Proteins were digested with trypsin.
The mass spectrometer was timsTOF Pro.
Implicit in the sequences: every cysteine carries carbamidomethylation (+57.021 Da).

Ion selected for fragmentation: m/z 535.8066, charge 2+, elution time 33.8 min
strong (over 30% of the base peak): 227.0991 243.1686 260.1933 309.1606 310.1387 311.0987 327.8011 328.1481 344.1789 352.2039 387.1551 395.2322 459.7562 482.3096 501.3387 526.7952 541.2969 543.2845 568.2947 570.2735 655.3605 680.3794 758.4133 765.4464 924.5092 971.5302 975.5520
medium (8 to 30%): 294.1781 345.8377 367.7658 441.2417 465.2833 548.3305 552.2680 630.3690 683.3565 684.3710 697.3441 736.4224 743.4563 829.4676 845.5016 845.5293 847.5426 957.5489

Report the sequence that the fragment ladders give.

Precursor m/z 535.8066 at 2+ works out to 1069.599 Da neutral mass.

Reading from the C-terminal end, the y series starts at water plus a proton (19.018):
y2 260.1933: +241.1755 = a gap that may be K + L/I (this step gives no order)
y4 501.3387: +241.1454 = a gap that may be L/I + Q (this step gives no order)
y5 630.3690: +129.0303 = E
y6 743.4563: +113.0873 = L/I
Taking the last y ion from MH+ leaves 327.15 = a stretch of undetermined residues

Take a proton (1.007) as the start and read the b series from the N-terminus:
b2 227.0991: +226.0918 = a gap that may be E + P (this step gives no order)
b3 328.1481: +101.0490 = T
b4 441.2417: +113.0936 = L/I
b5 570.2735: +129.0318 = E
b6 683.3565: +113.0830 = L/I
b8 924.5092: +241.1527 = a gap that may be L/I + Q (this step gives no order)
Step from the last b ion to MH+ less water: 128.09 = K

Across the two ladders, b 683.3565 to the complement of y 260.1933: 128.06 = Q
Across the two ladders, b 924.5092 to the complement of y 260.1933: 113.09 = L/I

Reading, N- to C-terminus: {226.0918}TLELQLK (unresolved stretches are given as masses). L is written for L/I.

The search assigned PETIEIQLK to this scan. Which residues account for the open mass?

226.0918: PE, 226.095 by calculation
Total: 1069.602 Da calculated, 1069.599 Da from the precursor.

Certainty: very high, 99%
Peak assignments: 227.0991 is b2; 243.1686 is y2-NH3; 260.1933 is y2; 310.1387 is b3-H2O; 328.1481 is b3; 344.1789 is int(ETI); 441.2417 is b4; 501.3387 is y4; 526.7952 is p-H2O²⁺; 552.2680 is b5-H2O; 570.2735 is b5; 630.3690 is y5; 655.3605 is a6; 683.3565 is b6; 743.4563 is y6; 924.5092 is b8